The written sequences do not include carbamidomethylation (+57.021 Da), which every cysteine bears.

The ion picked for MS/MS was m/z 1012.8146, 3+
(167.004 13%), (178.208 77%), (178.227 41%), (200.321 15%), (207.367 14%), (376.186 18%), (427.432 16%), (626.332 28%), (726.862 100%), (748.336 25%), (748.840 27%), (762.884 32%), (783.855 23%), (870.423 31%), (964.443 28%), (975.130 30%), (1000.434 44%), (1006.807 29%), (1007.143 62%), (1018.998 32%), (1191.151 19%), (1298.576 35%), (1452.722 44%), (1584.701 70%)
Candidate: RKPEDVLDDDDAGSAPLK[GG]SSGQHQNDK (prob. 0.60); another sequence or form (prob. 0.40)
Explained peaks:
376.19 → y3
626.33 → b5
726.86 → y12^2+
748.34 → b14-18^2+
748.84 → b14-17^2+
783.86 → b15-18^2+
1000.43 → y9
1006.81 → p-18^3+
1007.14 → p-17^3+
1019.00 → b18^2+
1298.58 → b11
1452.72 → y12
1584.70 → b15

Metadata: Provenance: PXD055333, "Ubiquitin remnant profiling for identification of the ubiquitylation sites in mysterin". The specimen is from Homo sapiens. The sample: strain: HEK293T; material: cells; genotype: mysterin RING finger mutant (H4014N) overexpression; extract: K-ε-GG ubiquitin remnant peptide enrichment. Cleaved with trypsin. Fragmentation was carried out by HCD, with Orbitrap Fusion Lumos as the instrument.